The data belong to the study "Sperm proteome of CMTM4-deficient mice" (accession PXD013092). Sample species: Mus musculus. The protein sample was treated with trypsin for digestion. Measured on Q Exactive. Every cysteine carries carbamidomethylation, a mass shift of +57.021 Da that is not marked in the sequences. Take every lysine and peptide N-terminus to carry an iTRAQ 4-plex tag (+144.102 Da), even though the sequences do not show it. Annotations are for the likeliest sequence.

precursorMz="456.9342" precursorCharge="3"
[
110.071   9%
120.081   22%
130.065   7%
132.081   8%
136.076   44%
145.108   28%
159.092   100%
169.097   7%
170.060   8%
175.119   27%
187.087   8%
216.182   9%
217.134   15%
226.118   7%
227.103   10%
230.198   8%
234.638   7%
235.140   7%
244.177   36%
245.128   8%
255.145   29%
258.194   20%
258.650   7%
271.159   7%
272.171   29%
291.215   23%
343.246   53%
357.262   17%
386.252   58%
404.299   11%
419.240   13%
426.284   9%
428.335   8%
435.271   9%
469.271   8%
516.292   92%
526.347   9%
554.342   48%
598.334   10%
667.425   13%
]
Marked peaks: 120.081 is imm. F; 145.108 is tag ion; 159.092 is imm. W; 169.097 is internal PA; 175.119 is y1; 217.134 is internal PF-CO; 226.118 is internal QP; 230.198 is a1; 245.128 is internal PF; 255.145 is y2-NH3; 258.194 is b1; 258.650 is y4²⁺; 272.171 is y2; 386.252 is b2; 419.240 is y3; 516.292 is y4; 526.347 is a4; 554.342 is b4; 667.425 is b5
Proposed sequence: LQPALWPFPR
Estimated confidence: 99%
Modified residues: only the fixed ones
Chemical formula: C65[13C]3H101N16[15N]O13
Precursor mass error: -2.0 ppm
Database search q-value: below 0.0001
From protein: Beta-hexosaminidase subunit beta (Hexb, P20060)
Protein positions: 31-40
Taxon: Mus musculus
Neutral mass: 1367.781 Da
Order not shown by the fragments: P3-A4